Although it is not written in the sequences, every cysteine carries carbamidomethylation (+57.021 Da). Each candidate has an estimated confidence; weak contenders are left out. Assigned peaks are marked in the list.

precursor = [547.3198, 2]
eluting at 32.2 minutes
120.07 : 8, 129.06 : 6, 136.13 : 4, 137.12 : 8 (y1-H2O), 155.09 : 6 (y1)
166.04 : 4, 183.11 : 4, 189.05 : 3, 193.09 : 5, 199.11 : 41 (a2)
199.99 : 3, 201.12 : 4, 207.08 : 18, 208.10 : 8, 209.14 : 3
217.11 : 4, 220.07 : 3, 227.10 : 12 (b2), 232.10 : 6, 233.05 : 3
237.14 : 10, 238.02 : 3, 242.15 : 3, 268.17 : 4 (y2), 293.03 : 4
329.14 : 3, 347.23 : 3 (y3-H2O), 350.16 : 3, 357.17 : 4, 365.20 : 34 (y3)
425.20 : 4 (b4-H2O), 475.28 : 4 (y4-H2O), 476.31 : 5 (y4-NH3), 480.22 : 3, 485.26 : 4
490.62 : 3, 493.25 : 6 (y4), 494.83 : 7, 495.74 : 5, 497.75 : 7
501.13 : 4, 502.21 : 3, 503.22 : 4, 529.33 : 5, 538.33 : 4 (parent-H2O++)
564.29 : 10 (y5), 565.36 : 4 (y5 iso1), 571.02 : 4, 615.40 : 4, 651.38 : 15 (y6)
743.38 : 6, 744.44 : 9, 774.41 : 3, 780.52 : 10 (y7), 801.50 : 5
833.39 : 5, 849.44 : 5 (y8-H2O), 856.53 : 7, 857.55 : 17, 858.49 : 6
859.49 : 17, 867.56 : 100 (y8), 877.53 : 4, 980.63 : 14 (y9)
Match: LLSESAQPLK[Label:13C(6)15N(2)] - 99%
Molecular formula: C42[13C]6H84N10[15N]2O16
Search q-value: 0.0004
Order taken from the database: none

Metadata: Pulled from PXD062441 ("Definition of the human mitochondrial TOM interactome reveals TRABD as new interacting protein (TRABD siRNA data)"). Organism of origin: Homo sapiens. Sample details: strain: HEK293 Flp-In T-REx; material: whole cell lysate; medium: SILAC DMEM high glucose with 10% dialyzed FBS; time: 72 h after siRNA transfection; silac mix: TRABD siRNA versus non-targeting siRNA. Cleaved with trypsin. Fragmentation: HCD; instrument: Orbitrap Ascend. Fragment masses are of low resolution, good to about 0.5 m/z.